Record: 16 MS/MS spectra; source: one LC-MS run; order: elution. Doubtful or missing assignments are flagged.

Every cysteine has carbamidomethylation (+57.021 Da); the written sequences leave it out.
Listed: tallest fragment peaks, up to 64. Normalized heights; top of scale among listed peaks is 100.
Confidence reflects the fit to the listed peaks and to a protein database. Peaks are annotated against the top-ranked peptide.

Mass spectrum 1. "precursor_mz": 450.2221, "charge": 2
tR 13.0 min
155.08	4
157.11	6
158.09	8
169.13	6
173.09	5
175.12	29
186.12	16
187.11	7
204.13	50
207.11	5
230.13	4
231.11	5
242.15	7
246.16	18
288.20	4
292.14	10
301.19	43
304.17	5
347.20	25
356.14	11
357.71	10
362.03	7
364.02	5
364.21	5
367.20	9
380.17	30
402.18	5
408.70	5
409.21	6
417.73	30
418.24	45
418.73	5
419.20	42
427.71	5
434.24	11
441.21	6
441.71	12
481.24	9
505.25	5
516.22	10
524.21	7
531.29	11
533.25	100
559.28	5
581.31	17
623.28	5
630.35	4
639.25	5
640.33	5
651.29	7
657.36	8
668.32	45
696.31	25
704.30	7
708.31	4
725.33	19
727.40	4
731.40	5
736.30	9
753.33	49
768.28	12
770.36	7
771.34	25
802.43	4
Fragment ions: 186.12 y2-H2O, 187.11 y2-NH3, 204.13 y2, 304.17 b2, 367.20 y3, 402.18 b3-NH3, 419.20 b3, 441.21 precursor-H2O 2+, 441.71 precursor-NH3 2+, 481.24 y4, 505.25 a4, 516.22 b4-NH3, 533.25 b4, 668.32 a5, 696.31 b5, 725.33 a6, 736.30 b6-NH3, 753.33 b6
Top candidate: RFDNYGK (prob. 99%)
Looks chimeric with: M(+15.99)AHPEGEYATAR, charge 3, m/z 450.20; its peaks: 175.12 y1, 246.16 y2, 347.20 y3, 356.14 b3, 418.24 y4, 581.31 y5, 639.25 b6

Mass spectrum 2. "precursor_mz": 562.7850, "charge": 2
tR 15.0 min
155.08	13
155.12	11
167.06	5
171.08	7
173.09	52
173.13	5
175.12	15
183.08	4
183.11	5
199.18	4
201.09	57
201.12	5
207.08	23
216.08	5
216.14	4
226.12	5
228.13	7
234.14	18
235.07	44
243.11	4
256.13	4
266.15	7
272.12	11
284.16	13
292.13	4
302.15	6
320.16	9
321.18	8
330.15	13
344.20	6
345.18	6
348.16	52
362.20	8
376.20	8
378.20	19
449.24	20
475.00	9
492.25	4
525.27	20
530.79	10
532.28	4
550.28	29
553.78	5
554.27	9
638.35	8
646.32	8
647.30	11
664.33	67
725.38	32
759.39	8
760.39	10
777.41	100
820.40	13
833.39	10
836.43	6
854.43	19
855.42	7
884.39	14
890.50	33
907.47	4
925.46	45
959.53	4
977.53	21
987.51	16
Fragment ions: 155.08 internal-TA-H2O, 171.08 b2-CH4SO, 173.09 internal-TA, 173.13 internal-SI-CO, 183.11 internal-SI-H2O, 201.12 internal-SI, 207.08 a2, 216.14 y2-H2O, 228.13 internal-LN, 234.14 y2, 235.07 b2, 284.16 b3-CH4SO, 320.16 a3, 321.18 y3, 330.15 b3-H2O, 348.16 b3, 378.20 y4, 449.24 y5, 530.79 precursor-CH4SO 2+, 550.28 y6, 553.78 precursor-H2O 2+, 554.27 precursor-NH3 2+, 646.32 y7-H2O, 647.30 y7-NH3, 664.33 y7, 759.39 y8-H2O, 777.41 y8, 890.50 y9, 977.53 y10
Top candidate: M(+15.99)SILNTAGSSK (prob. 99%)
Looks chimeric with: AEAESLYQSK, charge 2, m/z 563.28; its peaks: 201.09 b2, 272.12 b3, 362.20 y3, 525.27 y4, 638.35 y5, 725.38 y6, 854.43 y7, 925.46 y8

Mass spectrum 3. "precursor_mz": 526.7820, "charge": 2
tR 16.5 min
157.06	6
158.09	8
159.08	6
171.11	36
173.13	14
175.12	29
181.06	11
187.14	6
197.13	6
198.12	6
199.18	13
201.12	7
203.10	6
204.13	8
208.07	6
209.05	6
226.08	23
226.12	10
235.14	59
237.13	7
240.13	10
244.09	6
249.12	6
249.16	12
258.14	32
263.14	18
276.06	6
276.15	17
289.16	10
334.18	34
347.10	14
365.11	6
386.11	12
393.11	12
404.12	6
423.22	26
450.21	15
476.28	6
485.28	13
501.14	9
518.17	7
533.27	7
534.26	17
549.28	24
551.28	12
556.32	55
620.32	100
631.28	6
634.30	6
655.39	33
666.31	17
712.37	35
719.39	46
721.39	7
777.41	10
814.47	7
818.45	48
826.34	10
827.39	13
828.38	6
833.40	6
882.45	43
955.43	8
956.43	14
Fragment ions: 158.09 y1-NH3, 171.11 b2, 175.12 y1, 334.18 b3, 450.21 y3, 485.28 y4-CH4SO, 549.28 y4, 556.32 y5-CH4SO, 620.32 y5, 655.39 y6-CH4SO, 719.39 y6, 818.45 y7-CH4SO, 882.45 y7
Top candidate: AVYVAVM(+15.99)QR (prob. 99%)

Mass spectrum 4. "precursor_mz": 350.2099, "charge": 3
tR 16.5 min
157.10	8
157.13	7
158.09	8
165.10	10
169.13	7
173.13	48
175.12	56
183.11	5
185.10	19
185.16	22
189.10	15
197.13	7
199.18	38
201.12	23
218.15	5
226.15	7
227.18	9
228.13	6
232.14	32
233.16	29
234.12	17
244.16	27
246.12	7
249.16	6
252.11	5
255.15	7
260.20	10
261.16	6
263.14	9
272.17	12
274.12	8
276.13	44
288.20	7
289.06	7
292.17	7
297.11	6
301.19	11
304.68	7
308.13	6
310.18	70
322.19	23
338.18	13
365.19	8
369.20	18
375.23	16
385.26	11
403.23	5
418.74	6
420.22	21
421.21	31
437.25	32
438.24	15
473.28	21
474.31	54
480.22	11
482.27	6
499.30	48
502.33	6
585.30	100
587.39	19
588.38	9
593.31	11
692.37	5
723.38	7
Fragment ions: 185.16 a2, 226.15 y2-H2O, 244.16 y2, 304.68 y6 2+, 403.23 b8 2+, 418.74 y8 2+, 723.38 y7
Top candidate: IVIDHGAVPK (prob. 90%)

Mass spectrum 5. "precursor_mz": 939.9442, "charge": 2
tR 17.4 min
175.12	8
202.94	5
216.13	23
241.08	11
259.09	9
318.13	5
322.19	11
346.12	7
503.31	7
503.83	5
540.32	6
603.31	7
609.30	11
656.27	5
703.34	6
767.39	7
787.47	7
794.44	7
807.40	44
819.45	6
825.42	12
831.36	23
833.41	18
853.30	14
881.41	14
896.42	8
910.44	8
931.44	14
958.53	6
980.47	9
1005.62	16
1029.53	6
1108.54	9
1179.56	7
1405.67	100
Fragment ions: 175.12 y1, 216.13 internal-SK, 241.08 b2-H2O, 259.09 b2, 318.13 a3, 346.12 b3, 609.30 y5, 703.34 y13 2+, 767.39 y14 2+, 881.41 y8, 931.44 precursor-NH3 2+, 980.47 y9, 1108.54 y10, 1179.56 y11, 1405.67 y13
Top candidate: (+42.01)-SESKPEAQVSNAPSYSR (prob. 99%)

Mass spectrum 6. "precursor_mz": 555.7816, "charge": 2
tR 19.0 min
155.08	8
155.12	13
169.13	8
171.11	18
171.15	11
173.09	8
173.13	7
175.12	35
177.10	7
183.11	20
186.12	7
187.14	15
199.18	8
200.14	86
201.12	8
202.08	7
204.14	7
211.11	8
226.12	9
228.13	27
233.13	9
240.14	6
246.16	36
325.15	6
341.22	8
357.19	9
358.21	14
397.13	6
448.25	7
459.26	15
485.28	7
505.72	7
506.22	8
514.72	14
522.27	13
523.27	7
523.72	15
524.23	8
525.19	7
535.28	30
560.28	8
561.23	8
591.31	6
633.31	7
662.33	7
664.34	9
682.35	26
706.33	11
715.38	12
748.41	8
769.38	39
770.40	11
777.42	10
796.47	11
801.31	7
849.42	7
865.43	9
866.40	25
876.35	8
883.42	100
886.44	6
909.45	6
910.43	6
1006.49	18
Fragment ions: 175.12 y1, 200.14 a2, 202.08 internal-NS, 211.11 b2-NH3, 228.13 b2, 325.15 b3-NH3, 448.25 y4, 535.28 y5, 664.34 y6-H2O, 682.35 y6, 769.38 y7, 849.42 b8, 865.43 y8-H2O, 866.40 y8-NH3, 883.42 y8
Top candidate: NLNSFSSVSR (prob. 99%)

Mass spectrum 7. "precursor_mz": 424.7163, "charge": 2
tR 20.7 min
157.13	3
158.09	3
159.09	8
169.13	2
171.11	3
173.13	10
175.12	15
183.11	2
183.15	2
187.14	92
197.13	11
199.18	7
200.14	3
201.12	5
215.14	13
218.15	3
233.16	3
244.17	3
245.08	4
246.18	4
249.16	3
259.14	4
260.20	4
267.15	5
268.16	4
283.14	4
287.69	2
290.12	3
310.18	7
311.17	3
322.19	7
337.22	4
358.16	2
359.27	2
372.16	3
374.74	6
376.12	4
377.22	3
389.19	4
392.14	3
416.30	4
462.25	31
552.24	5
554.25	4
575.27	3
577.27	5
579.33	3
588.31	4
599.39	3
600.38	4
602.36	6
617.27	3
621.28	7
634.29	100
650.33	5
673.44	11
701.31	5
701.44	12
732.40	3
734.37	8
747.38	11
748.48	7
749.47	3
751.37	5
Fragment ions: 158.09 y1-NH3, 159.09 imm. W, 171.11 internal-LG, 175.12 y1, 187.14 a2, 197.13 b2-H2O, 215.14 b2, 244.17 a3, 259.14 y2-NH3, 462.25 y3, 577.27 y4, 617.27 y5-NH3, 634.29 y5, 747.38 y6
Top candidate: TLGDWTR (prob. 99%)

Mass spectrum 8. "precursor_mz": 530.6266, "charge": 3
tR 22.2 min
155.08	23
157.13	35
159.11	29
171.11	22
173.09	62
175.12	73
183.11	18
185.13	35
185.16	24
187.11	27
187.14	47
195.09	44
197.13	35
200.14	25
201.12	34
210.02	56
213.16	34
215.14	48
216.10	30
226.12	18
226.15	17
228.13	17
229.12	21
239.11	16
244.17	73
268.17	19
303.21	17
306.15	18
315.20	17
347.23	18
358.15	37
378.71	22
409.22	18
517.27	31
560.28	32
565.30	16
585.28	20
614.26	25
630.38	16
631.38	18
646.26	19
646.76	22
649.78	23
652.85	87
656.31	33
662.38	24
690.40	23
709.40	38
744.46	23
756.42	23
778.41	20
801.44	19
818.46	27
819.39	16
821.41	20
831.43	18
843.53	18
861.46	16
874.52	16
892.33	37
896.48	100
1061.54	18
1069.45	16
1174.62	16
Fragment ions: 155.08 b2-H2O, 173.09 b2, 226.15 y2-H2O, 244.17 y2, 268.17 b3-H2O, 315.20 y3, 409.22 internal-GLTH, 517.27 b10 2+, 565.30 b11-NH3 2+, 652.85 y12 2+, 709.40 y13 2+, 896.48 y8
Top candidate: ATLGLTHPNQIEAPK (prob. 90%)

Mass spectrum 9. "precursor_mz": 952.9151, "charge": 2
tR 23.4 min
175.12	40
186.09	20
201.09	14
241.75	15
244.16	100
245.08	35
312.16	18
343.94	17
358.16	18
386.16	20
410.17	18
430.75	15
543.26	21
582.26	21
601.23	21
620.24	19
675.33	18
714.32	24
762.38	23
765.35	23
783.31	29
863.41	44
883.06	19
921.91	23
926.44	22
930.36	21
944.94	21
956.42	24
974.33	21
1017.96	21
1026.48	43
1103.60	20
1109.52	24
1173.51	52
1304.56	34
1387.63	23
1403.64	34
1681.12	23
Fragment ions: 244.16 y2, 245.08 b2, 358.16 b3, 601.23 b5-H2O, 675.33 y7, 714.32 b6-H2O, 762.38 y8, 863.41 y9, 1026.48 y10, 1109.52 y11-CH4SO, 1173.51 y11, 1387.63 y13
Top candidate: EDICTIM(+15.99)YTSGTTGDPK (prob. 99%)

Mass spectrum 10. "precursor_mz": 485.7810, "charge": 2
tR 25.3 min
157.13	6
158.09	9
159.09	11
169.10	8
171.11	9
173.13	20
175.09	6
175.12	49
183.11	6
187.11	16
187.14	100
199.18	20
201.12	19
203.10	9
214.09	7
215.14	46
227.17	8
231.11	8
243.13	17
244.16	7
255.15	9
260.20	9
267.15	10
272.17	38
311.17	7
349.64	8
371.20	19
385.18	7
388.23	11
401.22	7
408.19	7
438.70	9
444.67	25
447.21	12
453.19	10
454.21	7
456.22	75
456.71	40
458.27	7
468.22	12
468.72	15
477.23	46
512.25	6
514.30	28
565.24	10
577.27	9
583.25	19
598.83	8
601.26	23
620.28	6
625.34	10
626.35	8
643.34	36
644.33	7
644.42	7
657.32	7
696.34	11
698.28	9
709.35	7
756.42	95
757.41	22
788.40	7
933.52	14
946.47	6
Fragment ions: 158.09 y1-NH3, 175.12 y1, 187.14 a2, 215.14 b2, 255.15 y2-NH3, 272.17 y2, 401.22 y3, 514.30 y4, 643.34 y5, 756.42 y6
Top candidate: TLLEIEPR (prob. 99%)

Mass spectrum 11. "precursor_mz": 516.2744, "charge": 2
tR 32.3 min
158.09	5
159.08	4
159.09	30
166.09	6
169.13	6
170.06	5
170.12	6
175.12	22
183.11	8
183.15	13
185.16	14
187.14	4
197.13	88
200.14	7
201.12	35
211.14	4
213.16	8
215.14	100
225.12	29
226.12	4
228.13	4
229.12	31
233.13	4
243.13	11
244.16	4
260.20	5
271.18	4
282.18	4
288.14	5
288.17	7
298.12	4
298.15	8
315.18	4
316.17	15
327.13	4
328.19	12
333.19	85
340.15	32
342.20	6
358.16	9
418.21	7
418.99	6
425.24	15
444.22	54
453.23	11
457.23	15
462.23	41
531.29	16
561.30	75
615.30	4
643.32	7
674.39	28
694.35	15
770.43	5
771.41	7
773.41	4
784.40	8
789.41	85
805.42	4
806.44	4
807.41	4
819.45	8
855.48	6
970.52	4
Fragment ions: 159.09 imm. W, 185.16 internal-LV-CO, 201.12 internal-ID-CO, 213.16 internal-LV, 215.14 a2, 225.12 b2-H2O, 229.12 internal-ID, 243.13 b2, 315.18 y2-H2O, 316.17 y2-NH3, 328.19 internal-DLV, 333.19 y2, 340.15 b3-H2O, 342.20 internal-IDL, 358.16 b3, 444.22 y3-H2O, 453.23 b4-H2O, 457.23 internal-DLVE, 462.23 y3, 561.30 y4, 674.39 y5, 789.41 y6
Top candidate: EIDLVEWK (prob. 99%)

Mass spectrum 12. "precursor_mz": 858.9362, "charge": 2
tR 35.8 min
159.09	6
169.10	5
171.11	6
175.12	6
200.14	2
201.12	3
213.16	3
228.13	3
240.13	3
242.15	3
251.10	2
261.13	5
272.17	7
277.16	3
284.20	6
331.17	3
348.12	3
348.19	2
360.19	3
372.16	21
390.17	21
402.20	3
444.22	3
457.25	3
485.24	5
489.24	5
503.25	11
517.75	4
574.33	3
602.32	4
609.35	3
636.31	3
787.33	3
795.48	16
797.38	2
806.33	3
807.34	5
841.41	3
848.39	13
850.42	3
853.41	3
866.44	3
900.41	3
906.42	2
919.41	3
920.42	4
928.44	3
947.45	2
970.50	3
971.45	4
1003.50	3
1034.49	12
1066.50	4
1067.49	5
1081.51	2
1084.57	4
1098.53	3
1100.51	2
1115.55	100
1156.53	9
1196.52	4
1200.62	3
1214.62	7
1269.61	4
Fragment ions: 169.10 internal-PA, 171.11 internal-AV, 175.12 y1, 201.12 internal-SL, 213.16 internal-LV, 261.13 internal-LM(+15.99), 360.19 internal-M(+15.99)LV, 372.16 b3-H2O, 390.17 b3, 457.25 internal-M(+15.99)LVP, 485.24 b4-H2O, 503.25 b4, 574.33 a5, 602.32 b5, 636.31 y5, 848.39 y7, 850.42 precursor-NH3 2+, 947.45 y8, 1098.53 y10-NH3, 1115.55 y10, 1214.62 y11
Top candidate: ELM(+15.99)LVPAVPDTSLCR (prob. 99%)

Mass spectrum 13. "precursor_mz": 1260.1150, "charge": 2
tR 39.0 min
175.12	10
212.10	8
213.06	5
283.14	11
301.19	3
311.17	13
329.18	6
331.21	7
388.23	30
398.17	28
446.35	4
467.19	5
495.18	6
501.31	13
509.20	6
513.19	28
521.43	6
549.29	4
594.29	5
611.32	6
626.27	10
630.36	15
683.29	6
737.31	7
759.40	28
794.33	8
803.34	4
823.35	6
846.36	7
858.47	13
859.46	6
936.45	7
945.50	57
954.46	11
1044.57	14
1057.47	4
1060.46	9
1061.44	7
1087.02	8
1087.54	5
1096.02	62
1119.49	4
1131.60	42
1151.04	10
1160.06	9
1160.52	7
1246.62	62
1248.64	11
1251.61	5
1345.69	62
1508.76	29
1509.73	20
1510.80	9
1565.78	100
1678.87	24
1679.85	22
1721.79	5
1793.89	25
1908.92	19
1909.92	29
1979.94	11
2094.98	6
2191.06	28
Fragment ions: 175.12 y1, 212.10 internal-PN, 283.14 internal-PNA, 301.19 a3, 311.17 b3-H2O, 329.18 b3, 331.21 y3, 388.23 y4, 398.17 internal-PNAD, 501.31 y5, 513.19 internal-PNADD, 594.29 b6-NH3, 611.32 b6, 630.36 y6, 759.40 y7, 823.35 b8-H2O, 858.47 y8, 936.45 b9-H2O, 945.50 y9, 954.46 b9, 1044.57 y10, 1087.02 y21-H2O 2+, 1096.02 y21 2+, 1131.60 y11, 1151.04 y22-H2O 2+, 1160.06 y22 2+, 1246.62 y12, 1251.61 precursor-NH3 2+, 1345.69 y13, 1508.76 y14, 1565.78 y15, 1678.87 y16, 1793.89 y17, 1908.92 y18, 1909.92 y18 M+1, 1979.94 y19, 2191.06 y21
Top candidate: LSQPNADDLGYVDSVSVEEIGGVR (prob. 99%)

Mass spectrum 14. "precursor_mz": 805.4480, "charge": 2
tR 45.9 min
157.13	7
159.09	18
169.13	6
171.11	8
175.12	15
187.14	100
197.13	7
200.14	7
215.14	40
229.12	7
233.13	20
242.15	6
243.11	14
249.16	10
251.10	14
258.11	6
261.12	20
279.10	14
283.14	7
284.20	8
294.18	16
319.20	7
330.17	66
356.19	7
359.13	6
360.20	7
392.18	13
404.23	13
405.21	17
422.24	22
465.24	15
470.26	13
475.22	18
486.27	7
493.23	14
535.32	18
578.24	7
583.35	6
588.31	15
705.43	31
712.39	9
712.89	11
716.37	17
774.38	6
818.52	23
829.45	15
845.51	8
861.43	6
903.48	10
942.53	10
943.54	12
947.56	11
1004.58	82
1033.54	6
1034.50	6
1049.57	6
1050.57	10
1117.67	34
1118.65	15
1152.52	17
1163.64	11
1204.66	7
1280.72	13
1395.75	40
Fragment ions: 171.11 internal-LG, 187.14 a2, 197.13 b2-H2O, 215.14 b2, 229.12 internal-ID, 242.15 internal-IQ, 251.10 internal-DY-CO, 279.10 internal-DY, 284.20 internal-IGL, 294.18 y2, 330.17 b3, 392.18 internal-IDY, 404.23 y3-H2O, 405.21 y3-NH3, 422.24 y3, 465.24 a4, 475.22 b4-H2O, 493.23 b4, 535.32 y4, 705.43 y6, 818.52 y7, 947.56 y8, 1004.58 y9, 1117.67 y10, 1280.72 y11, 1395.75 y12
Top candidate: TIDYLGEIGLIQFK (prob. 99%)

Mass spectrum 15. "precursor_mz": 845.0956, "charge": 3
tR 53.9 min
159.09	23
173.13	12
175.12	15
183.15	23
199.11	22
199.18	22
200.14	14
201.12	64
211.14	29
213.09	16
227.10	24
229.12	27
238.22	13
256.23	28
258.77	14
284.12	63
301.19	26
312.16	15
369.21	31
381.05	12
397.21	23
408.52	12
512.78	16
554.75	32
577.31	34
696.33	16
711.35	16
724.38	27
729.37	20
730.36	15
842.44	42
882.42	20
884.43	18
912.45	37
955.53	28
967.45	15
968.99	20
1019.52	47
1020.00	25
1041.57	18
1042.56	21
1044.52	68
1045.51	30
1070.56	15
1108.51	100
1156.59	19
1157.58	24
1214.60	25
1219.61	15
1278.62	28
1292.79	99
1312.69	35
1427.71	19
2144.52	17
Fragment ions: 159.09 imm. W, 175.12 y1, 397.21 internal-GLPE, 512.78 b9-H2O 2+, 554.75 y9 2+, 696.33 y6, 711.35 b6-H2O, 842.44 b7, 882.42 y7, 955.53 b8, 1019.52 y18-NH3 2+, 1042.56 b9, 1108.51 y9, 1156.59 b10, 1278.62 y11, 1312.69 b12
Top candidate: HLDLSYILSNVGLPEWSSSM(+15.99)IR (prob. 45%) / HLDLSYLLSNVGLPEWSSSM(+15.99)IR (prob. 45%)
The I/L forms fit the peaks equally well.

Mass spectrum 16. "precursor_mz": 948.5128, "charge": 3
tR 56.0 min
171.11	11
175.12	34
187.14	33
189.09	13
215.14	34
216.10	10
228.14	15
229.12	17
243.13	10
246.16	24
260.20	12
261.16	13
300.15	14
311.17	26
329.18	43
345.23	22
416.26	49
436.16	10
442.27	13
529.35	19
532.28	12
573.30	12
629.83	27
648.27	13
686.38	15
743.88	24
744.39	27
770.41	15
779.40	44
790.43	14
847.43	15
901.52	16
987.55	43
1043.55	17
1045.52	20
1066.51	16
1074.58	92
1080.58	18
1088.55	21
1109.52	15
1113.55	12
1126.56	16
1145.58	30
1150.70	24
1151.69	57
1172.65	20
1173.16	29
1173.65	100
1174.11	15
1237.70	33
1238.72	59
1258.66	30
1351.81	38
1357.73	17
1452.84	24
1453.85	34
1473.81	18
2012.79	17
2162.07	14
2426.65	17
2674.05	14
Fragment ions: 171.11 internal-LG, 175.12 y1, 187.14 a2, 189.09 internal-TS, 215.14 b2, 229.12 internal-ID, 243.13 internal-EL, 246.16 y2, 300.15 internal-ELG, 345.23 y3, 416.26 y4, 529.35 y5, 573.30 b11 2+, 629.83 b12 2+, 686.38 b13 2+, 743.88 b14 2+, 770.41 b15-H2O 2+, 779.40 b15 2+, 987.55 y9, 1074.58 y10, 1088.55 b10, 1145.58 b11, 1173.65 y11, 1258.66 b12
Top candidate: TITSEEGKELGLIDAIVSSEELLAVAR (prob. 99%)

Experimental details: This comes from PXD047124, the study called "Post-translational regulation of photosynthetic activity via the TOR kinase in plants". Sample: Nicotiana benthamiana. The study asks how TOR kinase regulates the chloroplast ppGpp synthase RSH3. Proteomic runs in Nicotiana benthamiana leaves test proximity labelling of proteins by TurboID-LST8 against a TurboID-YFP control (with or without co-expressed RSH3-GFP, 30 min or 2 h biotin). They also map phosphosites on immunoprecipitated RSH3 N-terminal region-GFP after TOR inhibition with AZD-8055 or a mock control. The sample: material: leaf; treatment: biotin labelling; time: 2 h; extract: streptavidin enrichment of biotinylated proteins. The digestion used trypsin. The fragmentation method was HCD, and the measurements were made on Q Exactive.